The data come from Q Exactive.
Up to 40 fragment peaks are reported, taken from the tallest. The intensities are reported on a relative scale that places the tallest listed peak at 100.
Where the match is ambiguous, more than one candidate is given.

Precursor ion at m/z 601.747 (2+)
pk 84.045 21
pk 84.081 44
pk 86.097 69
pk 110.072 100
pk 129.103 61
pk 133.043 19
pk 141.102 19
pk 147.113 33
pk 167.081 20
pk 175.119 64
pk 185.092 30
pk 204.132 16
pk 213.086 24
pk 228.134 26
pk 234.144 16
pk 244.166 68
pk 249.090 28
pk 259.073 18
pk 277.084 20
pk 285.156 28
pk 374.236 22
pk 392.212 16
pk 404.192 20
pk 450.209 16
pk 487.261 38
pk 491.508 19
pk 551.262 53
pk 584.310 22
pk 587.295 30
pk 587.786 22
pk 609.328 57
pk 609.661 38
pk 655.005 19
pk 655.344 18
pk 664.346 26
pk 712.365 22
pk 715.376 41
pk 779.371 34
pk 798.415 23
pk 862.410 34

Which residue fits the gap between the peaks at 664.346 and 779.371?
A gap of 115.025 fits aspartate (D), residue mass 115.027.

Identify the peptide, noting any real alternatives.
- M[Oxidation]EM[Oxidation]DLTM[Oxidation]QR	99%

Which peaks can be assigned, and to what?
y1 +R at 175.119, y3 +M[Oxidation]Q at 450.209, y4 +T at 551.262, y5 +L at 664.346, y6 +D at 779.371, b2 +M[Oxidation]E at 277.084, y4-64 at 487.261, y6-64 at 715.376, y7-64 at 862.410, b2-64 at 213.086, b2-18 at 259.073, a2 at 249.090, imm(E-18) at 84.045, imm(L/I) at 86.097

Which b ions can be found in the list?
b2.